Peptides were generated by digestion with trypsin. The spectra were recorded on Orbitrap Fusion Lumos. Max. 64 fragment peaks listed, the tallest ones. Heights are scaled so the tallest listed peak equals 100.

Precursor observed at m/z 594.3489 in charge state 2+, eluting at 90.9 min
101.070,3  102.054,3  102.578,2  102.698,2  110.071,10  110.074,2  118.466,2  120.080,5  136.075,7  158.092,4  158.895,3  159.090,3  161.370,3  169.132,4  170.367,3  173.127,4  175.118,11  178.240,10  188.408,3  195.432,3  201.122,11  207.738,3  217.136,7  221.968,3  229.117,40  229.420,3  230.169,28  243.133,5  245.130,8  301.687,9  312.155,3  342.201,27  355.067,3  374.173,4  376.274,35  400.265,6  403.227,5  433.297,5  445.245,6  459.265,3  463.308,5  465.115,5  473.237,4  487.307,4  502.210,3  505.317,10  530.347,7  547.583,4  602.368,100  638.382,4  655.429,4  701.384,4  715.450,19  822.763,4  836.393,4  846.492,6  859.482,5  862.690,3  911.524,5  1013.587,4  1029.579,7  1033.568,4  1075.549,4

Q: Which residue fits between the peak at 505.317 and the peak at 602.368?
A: The match is proline (P): gap 97.051, residue mass 97.053.

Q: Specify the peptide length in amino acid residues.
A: 8 amino acid residues.

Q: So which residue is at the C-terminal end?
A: Lysine, written K.

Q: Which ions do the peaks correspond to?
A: y1 +K(+229.16) (376.274), y2 +E (505.317), y3 +P (602.368), y4 +L (715.450), y5 +M (846.492), b2 +VE (229.117), b3 +L (342.201), b4 +M (473.237), y2-H2O (487.307), a2 (201.122), a4 (445.245), int(LM-CO) (217.136), int(EL) (243.133), int(LM) (245.130), int(ELM) (374.173), Imm-E (102.054), intact tag (230.169)

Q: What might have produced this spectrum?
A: VELMLPEK(+229.16)
ID confidence: 99%

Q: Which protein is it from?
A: Mitochondrial pyruvate carrier (MPC2, A0ABI7WJH7), residues 20 to 27.

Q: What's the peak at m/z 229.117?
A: That peak, m/z 229.117, is b2: the first 2 residues (VE), charge 1+.

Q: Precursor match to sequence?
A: theoretical_mz=594.3490; error=-0.2 ppm.

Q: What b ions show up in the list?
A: b2, b3 and b4.